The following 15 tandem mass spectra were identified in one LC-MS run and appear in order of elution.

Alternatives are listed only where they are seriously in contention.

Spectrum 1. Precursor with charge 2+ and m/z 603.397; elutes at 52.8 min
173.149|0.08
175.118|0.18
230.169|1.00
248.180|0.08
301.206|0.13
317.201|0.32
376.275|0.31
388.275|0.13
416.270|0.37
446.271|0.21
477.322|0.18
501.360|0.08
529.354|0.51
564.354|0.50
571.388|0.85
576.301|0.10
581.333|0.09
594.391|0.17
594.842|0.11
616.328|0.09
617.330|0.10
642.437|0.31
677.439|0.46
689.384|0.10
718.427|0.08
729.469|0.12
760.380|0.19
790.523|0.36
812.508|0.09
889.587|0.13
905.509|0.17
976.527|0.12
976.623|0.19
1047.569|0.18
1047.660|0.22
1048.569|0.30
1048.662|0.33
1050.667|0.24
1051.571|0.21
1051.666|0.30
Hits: {"(+229.16)-SVIISTK(+229.16)": "99%"}
Share of listed intensity explained: 52%
Interpreted peaks:
whole tag	230.169
b1	317.201
y1	376.275
a2	388.275
b2	416.270
y2	477.322
a3	501.360
b3	529.354
y3	564.354
precursor-18^2	594.391
b4	642.437
y4	677.439
b5	729.469
y5	790.523
b6-18	812.508
y6	889.587

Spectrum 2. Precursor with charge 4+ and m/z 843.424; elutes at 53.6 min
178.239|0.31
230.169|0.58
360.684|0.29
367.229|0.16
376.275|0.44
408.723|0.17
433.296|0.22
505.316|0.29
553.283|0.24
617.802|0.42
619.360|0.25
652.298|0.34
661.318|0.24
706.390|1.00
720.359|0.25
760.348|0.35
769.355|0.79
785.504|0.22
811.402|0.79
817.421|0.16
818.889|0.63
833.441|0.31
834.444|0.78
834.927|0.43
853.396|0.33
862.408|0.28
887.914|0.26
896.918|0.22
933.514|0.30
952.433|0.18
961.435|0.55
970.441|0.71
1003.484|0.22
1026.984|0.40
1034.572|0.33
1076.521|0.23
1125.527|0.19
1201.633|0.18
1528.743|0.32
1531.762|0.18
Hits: {"(+229.16)-HSHEIGSQESSEVSSELVGQTVQSNEK(+229.16)": "99%"}
Share of listed intensity explained: 75%
Interpreted peaks:
whole tag	230.169
b4^2	360.684
b1	367.229
y1	376.275
y5-18^2	408.723
y2	505.316
b8^2	553.283
b9^2	617.802
y3	619.360
b10^2	661.318
y4	706.390
b4	720.359
b12-18^2	760.348
b12^2	769.355
y5-17	817.421
b13^2	818.889
b5	833.441
y5	834.444
b14-18^2	853.396
b14^2	862.408
b15-18^2	896.918
y6	933.514
b16-18^2	961.435
b16^2	970.441
b17^2	1026.984
y7	1034.572
b18^2	1076.521
y9-18	1201.633

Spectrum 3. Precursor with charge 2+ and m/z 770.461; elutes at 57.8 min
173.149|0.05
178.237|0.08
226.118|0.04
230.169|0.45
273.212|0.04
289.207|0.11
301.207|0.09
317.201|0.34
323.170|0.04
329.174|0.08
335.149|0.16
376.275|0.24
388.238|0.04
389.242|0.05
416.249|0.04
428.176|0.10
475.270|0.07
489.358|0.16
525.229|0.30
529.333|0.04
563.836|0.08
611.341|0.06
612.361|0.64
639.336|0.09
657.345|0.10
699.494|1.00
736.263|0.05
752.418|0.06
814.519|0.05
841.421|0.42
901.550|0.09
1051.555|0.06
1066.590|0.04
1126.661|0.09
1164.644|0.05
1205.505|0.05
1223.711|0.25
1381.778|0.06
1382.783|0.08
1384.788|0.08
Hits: {"(+229.16)-SPPQSDPILK(+229.16)": "99%"}
Share of listed intensity explained: 76%
Interpreted peaks:
int(PQ)	226.118
whole tag	230.169
a1	289.207
b1	317.201
int(PPQ)	323.170
y1	376.275
int(PQSD)	428.176
y2	489.358
int(PPQSD)	525.229
y8^2	563.836
y9^2	612.361
y4	699.494
y5	814.519
b6	841.421
y6	901.550
b8	1051.555
y8	1126.661
b9	1164.644
y9	1223.711

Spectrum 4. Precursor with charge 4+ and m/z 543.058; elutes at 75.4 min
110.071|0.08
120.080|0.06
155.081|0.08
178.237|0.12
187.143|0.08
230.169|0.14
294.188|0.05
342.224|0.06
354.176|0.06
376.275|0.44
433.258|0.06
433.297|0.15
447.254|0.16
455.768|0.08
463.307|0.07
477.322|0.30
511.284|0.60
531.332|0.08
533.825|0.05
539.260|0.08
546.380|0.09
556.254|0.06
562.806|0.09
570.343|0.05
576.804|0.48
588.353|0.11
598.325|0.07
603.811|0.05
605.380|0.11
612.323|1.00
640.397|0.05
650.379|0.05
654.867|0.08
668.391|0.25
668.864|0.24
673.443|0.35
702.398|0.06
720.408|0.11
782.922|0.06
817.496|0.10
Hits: {"(+229.16)-TLSHPQQMALLDQTK(+229.16)": "99%"}
Share of listed intensity explained: 73%
Interpreted peaks:
immonium H	110.071
whole tag	230.169
y3-18^2	294.188
int(PQQ)	354.176
y1	376.275
b6^2	447.254
y2	477.322
b7^2	511.284
b3	531.332
int(PQQMA)	556.254
b8^2	576.804
y3-17	588.353
b9-17^2	603.811
y3	605.380
b9^2	612.323
a4	640.397
b4-18	650.379
b4	668.391
b10^2	668.864
y4-18	702.398
y4	720.408
b12^2	782.922

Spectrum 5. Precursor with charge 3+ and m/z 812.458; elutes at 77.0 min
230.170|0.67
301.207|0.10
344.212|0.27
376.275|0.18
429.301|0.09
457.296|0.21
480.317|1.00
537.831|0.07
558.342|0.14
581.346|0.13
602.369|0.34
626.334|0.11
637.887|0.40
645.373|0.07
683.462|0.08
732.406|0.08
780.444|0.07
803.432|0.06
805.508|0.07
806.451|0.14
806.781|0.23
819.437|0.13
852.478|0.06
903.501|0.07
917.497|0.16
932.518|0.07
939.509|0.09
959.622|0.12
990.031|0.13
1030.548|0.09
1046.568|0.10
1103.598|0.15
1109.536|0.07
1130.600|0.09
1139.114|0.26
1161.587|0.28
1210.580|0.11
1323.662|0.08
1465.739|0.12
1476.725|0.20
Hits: {"(+229.16)-NLTSSSLNDISDK(+229.16)PEK(+229.16)": "99%"}
Share of listed intensity explained: 79%
Interpreted peaks:
whole tag	230.170
b1	344.212
y1	376.275
a2	429.301
b2	457.296
y4^2	480.317
y5^2	537.831
b3	558.342
y6^2	581.346
y3	602.369
y7^2	637.887
b4	645.373
b5	732.406
precursor-18^3	806.451
precursor-17^3	806.781
b6	819.437
y11^2	852.478
b13^2	917.497
b7	932.518
y13^2	939.509
y4	959.622
y14^2	990.031
b15^2	1030.548
b8	1046.568
b9	1161.587
b12	1476.725

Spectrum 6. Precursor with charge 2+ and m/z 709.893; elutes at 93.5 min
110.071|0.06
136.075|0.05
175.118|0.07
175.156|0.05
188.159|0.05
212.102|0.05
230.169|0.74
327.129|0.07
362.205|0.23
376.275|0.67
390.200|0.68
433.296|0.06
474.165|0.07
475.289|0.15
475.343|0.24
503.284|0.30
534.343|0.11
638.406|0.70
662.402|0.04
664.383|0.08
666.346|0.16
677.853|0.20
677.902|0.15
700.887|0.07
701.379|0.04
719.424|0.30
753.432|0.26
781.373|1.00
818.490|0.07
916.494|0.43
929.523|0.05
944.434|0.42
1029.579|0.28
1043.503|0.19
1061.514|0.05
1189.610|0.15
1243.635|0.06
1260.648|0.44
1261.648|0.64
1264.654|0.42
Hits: {"(+229.16)-C(+57.02)IYDYVK(+229.16)": "99%"}
Share of listed intensity explained: 67%
Interpreted peaks:
immonium Y	136.075
whole tag	230.169
a1	362.205
y1	376.275
b1	390.200
a2	475.289
y2	475.343
b2	503.284
y3	638.406
b3	666.346
precursor-18^2	700.887
precursor-17^2	701.379
y4	753.432
b4	781.373
y5	916.494
b5	944.434
y6	1029.579
b6	1043.503

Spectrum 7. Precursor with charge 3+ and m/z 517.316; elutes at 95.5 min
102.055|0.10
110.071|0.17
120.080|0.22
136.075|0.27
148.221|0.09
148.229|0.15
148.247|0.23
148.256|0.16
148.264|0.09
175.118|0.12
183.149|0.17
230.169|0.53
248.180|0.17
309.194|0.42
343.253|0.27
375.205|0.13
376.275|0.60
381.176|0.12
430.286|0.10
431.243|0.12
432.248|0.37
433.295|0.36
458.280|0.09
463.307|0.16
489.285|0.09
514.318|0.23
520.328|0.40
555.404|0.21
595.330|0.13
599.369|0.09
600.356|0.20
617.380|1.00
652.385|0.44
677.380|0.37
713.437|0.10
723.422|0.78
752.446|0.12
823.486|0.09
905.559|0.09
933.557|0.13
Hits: {"(+229.16)-LPPDAPLPGSK(+229.16)": "99%"}
Share of listed intensity explained: 55%
Interpreted peaks:
whole tag	230.169
y4^2	309.194
b1	343.253
y1	376.275
int(PPDA)	381.176
y2	463.307
y3	520.328
y4-18	599.369
y4-17	600.356
y4	617.380
b4	652.385
y5-17	713.437
b5	723.422
a7	905.559
b7	933.557

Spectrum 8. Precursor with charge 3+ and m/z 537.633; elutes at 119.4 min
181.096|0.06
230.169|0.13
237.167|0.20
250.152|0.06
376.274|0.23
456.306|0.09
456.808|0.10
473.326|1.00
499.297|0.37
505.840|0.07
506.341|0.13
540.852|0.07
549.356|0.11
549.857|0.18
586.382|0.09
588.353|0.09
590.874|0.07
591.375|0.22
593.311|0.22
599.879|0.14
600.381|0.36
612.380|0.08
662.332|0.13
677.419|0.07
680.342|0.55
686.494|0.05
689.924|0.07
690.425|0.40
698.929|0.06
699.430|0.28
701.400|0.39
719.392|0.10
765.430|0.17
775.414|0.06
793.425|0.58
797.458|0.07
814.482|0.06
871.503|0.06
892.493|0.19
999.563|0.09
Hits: {"(+229.16)-TFDSIVMDPK(+229.16)": "99%"}
Share of listed intensity explained: 49%
Interpreted peaks:
whole tag	230.169
y2^2	237.167
y1	376.274
y2	473.326
y3	588.353
b3	593.311
b4-18	662.332
b4	680.342
y4	719.392
a5	765.430
b5-18	775.414
b5	793.425
b6	892.493
Likely interfering peptide: (+229.16)-VLSGDLGQLPAGVR (3+), giving y5 499.297, y6 612.380, b5 701.400, y8 797.458, b6 814.482, b7 871.503, b8 999.563

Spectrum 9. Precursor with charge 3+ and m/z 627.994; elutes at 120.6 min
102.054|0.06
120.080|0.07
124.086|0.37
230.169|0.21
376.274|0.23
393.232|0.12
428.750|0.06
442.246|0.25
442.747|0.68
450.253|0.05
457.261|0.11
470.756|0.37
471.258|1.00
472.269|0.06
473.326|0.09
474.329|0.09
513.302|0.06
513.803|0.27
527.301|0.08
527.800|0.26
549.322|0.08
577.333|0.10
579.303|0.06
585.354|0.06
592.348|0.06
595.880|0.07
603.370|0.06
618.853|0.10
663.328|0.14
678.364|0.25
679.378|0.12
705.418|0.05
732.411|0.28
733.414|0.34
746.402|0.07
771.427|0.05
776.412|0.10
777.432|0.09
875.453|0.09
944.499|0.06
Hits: {"(+229.16)-GYVEVTEEEELLSR": "90%"}
Share of listed intensity explained: 12%
Interpreted peaks:
immonium E	102.054
whole tag	230.169
b2	450.253
b3	549.322
b4	678.364
y6	746.402
b5	777.432

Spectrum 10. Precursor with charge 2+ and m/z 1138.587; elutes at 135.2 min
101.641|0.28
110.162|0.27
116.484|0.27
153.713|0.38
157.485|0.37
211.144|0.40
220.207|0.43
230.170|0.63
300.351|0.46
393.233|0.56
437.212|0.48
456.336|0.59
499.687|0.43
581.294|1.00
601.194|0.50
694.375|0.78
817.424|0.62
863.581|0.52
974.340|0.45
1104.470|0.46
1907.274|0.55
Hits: {"(+229.16)-YMGLPTPQDNLDYYK(+229.16)": "90%"}
Share of listed intensity explained: 34%
Interpreted peaks:
whole tag	230.170
b1	393.233
b3	581.294
b4	694.375
y4	817.424

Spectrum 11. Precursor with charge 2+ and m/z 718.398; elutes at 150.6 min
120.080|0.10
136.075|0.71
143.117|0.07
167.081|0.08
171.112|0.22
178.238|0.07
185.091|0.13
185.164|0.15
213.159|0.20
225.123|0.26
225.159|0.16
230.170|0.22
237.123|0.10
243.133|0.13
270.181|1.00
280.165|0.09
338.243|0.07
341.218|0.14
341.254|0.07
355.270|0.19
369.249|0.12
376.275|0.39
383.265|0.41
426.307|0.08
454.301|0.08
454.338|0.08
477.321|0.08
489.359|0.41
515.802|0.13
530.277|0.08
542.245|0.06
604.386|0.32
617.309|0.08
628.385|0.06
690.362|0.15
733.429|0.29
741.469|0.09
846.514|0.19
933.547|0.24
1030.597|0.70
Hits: {"(+42.01)-SLYPSLEDLK(+229.16)": "99%"}
Share of listed intensity explained: 52%
Interpreted peaks:
immonium Y	136.075
int(PS-18)	167.081
int(PS)	185.091
b2-18	225.123
whole tag	230.170
b2	243.133
y1	376.275
y2	489.359
y7^2	515.802
int(PSLED)	542.245
y3	604.386
y4	733.429
y5	846.514
y6	933.547
y7	1030.597

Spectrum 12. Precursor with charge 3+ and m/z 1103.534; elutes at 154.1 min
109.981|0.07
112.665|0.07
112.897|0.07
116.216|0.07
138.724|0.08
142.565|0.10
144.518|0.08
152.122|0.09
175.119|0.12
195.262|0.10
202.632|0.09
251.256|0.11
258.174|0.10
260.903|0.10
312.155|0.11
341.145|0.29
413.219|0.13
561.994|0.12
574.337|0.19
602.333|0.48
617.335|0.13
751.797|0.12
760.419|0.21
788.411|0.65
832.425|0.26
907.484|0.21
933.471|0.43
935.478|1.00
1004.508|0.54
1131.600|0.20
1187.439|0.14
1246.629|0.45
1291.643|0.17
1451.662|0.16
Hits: {"(+229.16)-DSGLWFPVDPGADASLC(+57.02)GMVATGASGTNAVR": "90%"}
Share of listed intensity explained: 77%
Interpreted peaks:
y1	175.119
int(PVD)	312.155
int(DPGA)	341.145
a4	574.337
b4	602.333
y6	617.335
a5	760.419
b5	788.411
y9	832.425
a6	907.484
y10	933.471
b6	935.478
y11	1004.508
b8	1131.600
b9	1246.629
y14	1291.643
y15	1451.662

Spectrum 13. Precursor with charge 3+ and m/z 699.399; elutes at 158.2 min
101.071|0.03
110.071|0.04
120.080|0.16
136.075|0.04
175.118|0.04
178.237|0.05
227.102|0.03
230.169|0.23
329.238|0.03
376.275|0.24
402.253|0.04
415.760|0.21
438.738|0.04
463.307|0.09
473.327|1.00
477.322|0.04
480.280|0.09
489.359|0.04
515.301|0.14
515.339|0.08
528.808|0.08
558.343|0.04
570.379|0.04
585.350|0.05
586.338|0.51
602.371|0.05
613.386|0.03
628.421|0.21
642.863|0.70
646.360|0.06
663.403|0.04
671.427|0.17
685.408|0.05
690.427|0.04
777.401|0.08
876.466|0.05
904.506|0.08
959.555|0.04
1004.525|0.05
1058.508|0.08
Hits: {"(+229.16)-TVTDMVQLAFANISK(+229.16)": "98%"}
Share of listed intensity explained: 20%
Interpreted peaks:
immonium Q	101.071
immonium F	120.080
whole tag	230.169
y1	376.275
y2	463.307
b4	646.360
y4	690.427
b5	777.401
b6	876.466
b7	1004.525

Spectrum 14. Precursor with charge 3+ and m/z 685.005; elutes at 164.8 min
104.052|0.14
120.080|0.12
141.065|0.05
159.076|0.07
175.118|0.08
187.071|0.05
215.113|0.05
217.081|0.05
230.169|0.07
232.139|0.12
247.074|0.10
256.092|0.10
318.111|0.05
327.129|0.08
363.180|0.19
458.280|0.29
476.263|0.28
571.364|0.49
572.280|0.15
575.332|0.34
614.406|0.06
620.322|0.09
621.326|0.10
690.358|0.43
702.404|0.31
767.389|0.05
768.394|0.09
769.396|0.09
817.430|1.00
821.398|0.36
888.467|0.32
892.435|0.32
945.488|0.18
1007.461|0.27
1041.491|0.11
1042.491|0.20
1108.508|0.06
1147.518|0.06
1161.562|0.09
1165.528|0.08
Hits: {"(+229.16)-LDLMDAGTDAMDVLMGR": "99%"}
Share of listed intensity explained: 82%
Interpreted peaks:
immonium M	104.052
int(GT-18)	141.065
int(GT)	159.076
y1	175.118
int(DA)	187.071
y2-17	215.113
int(TD)	217.081
whole tag	230.169
y2	232.139
int(MD)	247.074
int(MDA)	318.111
y3	363.180
b2	458.280
y4	476.263
b3	571.364
y5	575.332
y6	690.358
b4	702.404
b5	817.430
y7	821.398
b6	888.467
y8	892.435
b7	945.488
y9	1007.461
y10	1108.508
y11-18	1147.518
b9	1161.562
y11	1165.528

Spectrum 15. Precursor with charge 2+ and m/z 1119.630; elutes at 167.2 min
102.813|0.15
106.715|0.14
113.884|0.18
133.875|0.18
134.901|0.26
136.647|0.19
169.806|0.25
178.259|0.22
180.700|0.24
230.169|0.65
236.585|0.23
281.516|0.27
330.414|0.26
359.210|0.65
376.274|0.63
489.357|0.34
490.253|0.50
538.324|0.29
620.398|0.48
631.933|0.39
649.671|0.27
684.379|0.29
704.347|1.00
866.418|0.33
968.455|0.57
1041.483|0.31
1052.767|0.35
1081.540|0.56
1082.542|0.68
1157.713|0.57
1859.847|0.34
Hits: {"(+229.16)-EMVDTYLPVILDMIK(+229.16)": "99%"}
Share of listed intensity explained: 59%
Interpreted peaks:
whole tag	230.169
b1	359.210
y1	376.274
y2	489.357
b2	490.253
int(PVILD)	538.324
y3	620.398
b4	704.347
b6	968.455
b7	1081.540
b7 iso1	1082.542
y8	1157.713

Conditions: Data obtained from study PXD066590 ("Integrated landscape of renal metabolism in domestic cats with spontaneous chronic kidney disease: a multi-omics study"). Origin (species): Felis catus. Conditions of this sample: material: kidney cortex. Enzyme: trypsin. Mass spectrometer used: Orbitrap Fusion Lumos.